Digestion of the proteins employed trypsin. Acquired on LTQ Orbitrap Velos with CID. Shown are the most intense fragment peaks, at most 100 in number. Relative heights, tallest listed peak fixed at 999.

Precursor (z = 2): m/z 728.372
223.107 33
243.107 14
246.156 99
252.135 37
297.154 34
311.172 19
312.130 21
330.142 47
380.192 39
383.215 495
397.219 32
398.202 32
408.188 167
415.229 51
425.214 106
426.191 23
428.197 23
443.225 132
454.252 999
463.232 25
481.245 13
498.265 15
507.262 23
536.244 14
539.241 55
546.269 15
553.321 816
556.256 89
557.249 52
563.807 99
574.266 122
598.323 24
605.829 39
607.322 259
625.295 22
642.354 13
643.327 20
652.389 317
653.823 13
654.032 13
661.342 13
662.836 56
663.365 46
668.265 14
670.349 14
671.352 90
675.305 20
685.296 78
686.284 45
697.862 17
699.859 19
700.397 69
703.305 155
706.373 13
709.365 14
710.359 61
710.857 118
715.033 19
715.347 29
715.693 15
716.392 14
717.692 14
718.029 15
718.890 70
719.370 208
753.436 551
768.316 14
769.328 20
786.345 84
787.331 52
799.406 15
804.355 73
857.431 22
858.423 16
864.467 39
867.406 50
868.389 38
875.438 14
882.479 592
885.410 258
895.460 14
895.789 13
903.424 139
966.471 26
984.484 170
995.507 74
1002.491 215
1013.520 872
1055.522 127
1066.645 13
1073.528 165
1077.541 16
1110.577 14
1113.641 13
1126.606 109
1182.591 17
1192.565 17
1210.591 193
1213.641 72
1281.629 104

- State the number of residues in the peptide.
  14 residues in total.

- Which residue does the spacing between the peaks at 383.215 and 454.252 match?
  The residue mass of alanine (A) is 71.037, which matches the gap of 71.037.

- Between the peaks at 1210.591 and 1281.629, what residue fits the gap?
  The separation is 71.038, consistent with alanine (A) at residue mass 71.037.

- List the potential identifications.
  GGQSLMETVVAHAR
Posterior probability: 0.99

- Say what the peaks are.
  454.252: y4, 1013.520: y9, 553.321: y5, 882.479: y8, 753.436: y7, 383.215: y3, 652.389: y6, 607.322: y11 2+, 885.410: b9-H2O, 1002.491: b10, 719.370: precursor-H2O 2+, 1210.591: b12, 984.484: b10-H2O, 1073.528: b11, 703.305: b7, 903.424: b9, 443.225: b5, 1055.522: b11-H2O, 574.266: b6, 1126.606: y10, 425.214: b5-H2O, 1281.629: b13, 246.156: y2, 563.807: y10 2+, 671.352: y12 2+, 556.256: b6-H2O, 786.345: b8-H2O, 685.296: b7-H2O, 995.507: y9-H2O, 804.355: b8, 1213.641: y11, 662.836: y12-NH3 2+, 787.331: b8-NH3, 415.229: a5, 330.142: b4, 686.284: b7-NH3, 864.467: y8-H2O, 507.262: y9 2+, 312.130: b4-H2O, 699.859: y13 2+, 1182.591: a12, 546.269: a6, 243.107: b3

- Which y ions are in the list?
  y2, y3, y4, y5, y6, y7, y8, y9, y10, y11, y12 and y13.